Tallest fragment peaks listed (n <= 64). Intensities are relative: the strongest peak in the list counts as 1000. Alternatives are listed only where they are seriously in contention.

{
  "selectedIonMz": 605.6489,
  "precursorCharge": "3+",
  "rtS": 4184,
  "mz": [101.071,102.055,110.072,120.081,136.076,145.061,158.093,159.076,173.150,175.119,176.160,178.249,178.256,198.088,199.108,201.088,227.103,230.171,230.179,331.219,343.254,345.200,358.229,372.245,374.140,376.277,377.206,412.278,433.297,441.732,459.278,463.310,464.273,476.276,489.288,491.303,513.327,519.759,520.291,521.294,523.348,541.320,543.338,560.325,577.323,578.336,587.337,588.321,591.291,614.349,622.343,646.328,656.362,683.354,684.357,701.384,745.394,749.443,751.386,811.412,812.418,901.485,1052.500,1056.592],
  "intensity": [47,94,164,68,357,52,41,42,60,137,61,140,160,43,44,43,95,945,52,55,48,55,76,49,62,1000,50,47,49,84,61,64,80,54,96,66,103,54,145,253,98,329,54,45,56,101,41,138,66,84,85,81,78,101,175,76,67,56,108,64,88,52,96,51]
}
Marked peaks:
y1 376.28
y2 463.31
y3 578.34
b2 372.25
b3 459.28
b4 622.34
b5 751.39
y3-H2O 560.33
internal PEM(+15.99) 374.14
imm(E) 102.06
imm(Y) 136.08
whole tag 230.17
Possible identities:
1. (+229.16)-AASYEPEM(+15.99)IDSK(+229.16) | very strong
Mass error: +4.1 ppm; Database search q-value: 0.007; Protein: Electron transfer flavoprotein small subunit (Dhaf_2776, B8FX81); Precursor neutral mass: 1813.925 Da

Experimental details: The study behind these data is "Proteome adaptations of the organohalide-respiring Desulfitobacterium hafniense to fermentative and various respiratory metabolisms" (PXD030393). The sample under study is from Desulfitobacterium hafniense DCB-2. Experimental condition: strain: DCB-2; material: cells; extract: OFF-Gel peptide fraction; fraction: 01. Digestion enzyme: trypsin. Spectra were recorded on Orbitrap Fusion Lumos using HCD fragmentation.